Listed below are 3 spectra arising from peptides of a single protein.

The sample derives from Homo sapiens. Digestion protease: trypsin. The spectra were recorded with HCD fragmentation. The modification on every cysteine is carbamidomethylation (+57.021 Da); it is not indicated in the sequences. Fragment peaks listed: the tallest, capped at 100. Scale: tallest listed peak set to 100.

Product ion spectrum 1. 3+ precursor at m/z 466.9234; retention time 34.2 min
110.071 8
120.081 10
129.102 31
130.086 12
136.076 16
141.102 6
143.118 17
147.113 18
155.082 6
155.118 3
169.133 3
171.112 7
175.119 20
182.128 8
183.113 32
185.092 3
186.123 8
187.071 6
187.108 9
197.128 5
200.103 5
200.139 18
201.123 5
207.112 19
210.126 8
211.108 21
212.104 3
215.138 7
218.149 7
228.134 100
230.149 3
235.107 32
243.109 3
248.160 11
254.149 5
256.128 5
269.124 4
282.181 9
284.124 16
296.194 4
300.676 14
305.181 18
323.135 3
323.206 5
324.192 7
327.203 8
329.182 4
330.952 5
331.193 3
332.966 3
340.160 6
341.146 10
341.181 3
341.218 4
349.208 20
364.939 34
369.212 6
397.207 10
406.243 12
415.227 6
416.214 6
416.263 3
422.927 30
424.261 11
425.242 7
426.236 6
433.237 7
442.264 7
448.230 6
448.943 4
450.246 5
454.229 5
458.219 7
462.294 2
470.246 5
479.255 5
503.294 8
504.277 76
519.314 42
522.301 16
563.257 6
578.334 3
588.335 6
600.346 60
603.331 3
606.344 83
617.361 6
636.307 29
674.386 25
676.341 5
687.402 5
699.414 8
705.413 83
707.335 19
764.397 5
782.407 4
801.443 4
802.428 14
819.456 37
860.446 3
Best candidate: QVITPGEGIAQSAK [almost certain, 99%]
Fragment matches: 147.113 is y1+, 218.149 is y2+, 305.181 is y3+, 433.237 is y4+, 504.277 is y5+, 617.361 is y6+, 674.386 is y7+, 860.446 is y9+, 479.255 is y10++, 228.134 is b2+, 341.218 is b3+, 442.264 is b4+, 782.407 is b8+, 129.102 is y1-H2O+, 130.086 is y1-NH3+, 201.123 is y2-NH3+, 415.227 is y4-H2O+, 416.214 is y4-NH3+, 329.182 is y7-NH3++, 470.246 is y10-H2O++, 210.126 is b2-H2O+, 211.108 is b2-NH3+, 323.206 is b3-H2O+, 324.192 is b3-NH3+, 425.242 is b4-NH3+, 578.334 is b6-H2O+, 764.397 is b8-H2O+, 200.139 is a2+, 256.128 is internal-TPG, 284.124 is internal-PGE, 341.146 is internal-PGEG, 369.212 is internal-ITPG, 454.229 is internal-PGEGI

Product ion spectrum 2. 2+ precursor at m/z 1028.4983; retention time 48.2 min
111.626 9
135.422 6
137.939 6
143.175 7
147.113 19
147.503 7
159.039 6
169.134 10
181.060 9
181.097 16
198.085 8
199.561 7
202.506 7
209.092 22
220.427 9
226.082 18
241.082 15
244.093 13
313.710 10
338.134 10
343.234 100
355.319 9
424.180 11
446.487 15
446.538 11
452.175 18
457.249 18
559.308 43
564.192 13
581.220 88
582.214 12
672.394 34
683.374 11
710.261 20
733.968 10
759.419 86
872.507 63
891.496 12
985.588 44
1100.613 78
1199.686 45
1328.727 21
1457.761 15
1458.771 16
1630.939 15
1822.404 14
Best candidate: EPENEEEVDILSLSEPVK [almost certain, 99%]
Fragment matches: 147.113 is y1+, 343.234 is y3+, 559.308 is y5+, 672.394 is y6+, 759.419 is y7+, 872.507 is y8+, 985.588 is y9+, 1100.613 is y10+, 1199.686 is y11+, 1328.727 is y12+, 1457.761 is y13+, 209.092 is b2-H2O+, 338.134 is b3-H2O+, 452.175 is b4-H2O+, 581.220 is b5-H2O+, 710.261 is b6-H2O+, 226.082 is internal-EN-H2O, 244.093 is internal-EN, 1458.771 is y13+ isotope

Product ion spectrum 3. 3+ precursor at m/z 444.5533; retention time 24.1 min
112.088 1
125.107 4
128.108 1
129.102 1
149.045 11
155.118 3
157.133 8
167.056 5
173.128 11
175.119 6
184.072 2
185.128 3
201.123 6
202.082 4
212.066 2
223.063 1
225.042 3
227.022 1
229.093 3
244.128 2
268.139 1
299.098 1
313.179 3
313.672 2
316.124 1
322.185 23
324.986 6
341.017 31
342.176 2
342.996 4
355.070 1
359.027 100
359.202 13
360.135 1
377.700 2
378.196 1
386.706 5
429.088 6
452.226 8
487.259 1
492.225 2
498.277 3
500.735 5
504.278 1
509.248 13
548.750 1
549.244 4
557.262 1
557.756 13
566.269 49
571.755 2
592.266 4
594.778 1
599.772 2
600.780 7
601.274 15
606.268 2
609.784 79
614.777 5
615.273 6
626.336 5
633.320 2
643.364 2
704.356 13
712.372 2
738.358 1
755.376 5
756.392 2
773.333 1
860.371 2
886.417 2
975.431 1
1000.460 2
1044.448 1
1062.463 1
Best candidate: LSNNMEQRPSR [almost certain, 99%]
Fragment matches: 175.119 is y1+, 359.202 is y3+, 643.364 is y5+, 322.185 is y5++, 386.706 is y6++, 452.226 is y7++, 509.248 is y8++, 566.269 is y9++, 609.784 is y10++, 201.123 is b2+, 342.176 is y3-NH3+, 498.277 is y4-NH3+, 626.336 is y5-NH3+, 313.179 is y5-H2O++, 313.672 is y5-NH3++, 755.376 is y6-NH3+, 377.700 is y6-H2O++, 378.196 is y6-NH3++, 886.417 is y7-NH3+, 1000.460 is y8-NH3+, 500.735 is y8-NH3++, 557.262 is y9-H2O++, 557.756 is y9-NH3++, 600.780 is y10-H2O++, 601.274 is y10-NH3++, 173.128 is a2+, 184.072 is internal-SN-H2O, 202.082 is internal-SN, 229.093 is internal-NN, 316.124 is internal-SNN, 360.135 is internal-NNM, 112.088 is immonium R-NH3

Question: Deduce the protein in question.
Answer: YEATS domain-containing protein 2 (YEATS2, Q9ULM3).

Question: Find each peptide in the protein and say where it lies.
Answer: LSNNMEQRPSR (165-175), QVITPGEGIAQSAK (631-644), EPENEEEVDILSLSEPVK (1287-1304).

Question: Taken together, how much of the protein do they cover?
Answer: 3% coverage, from 43 of 1422 residues.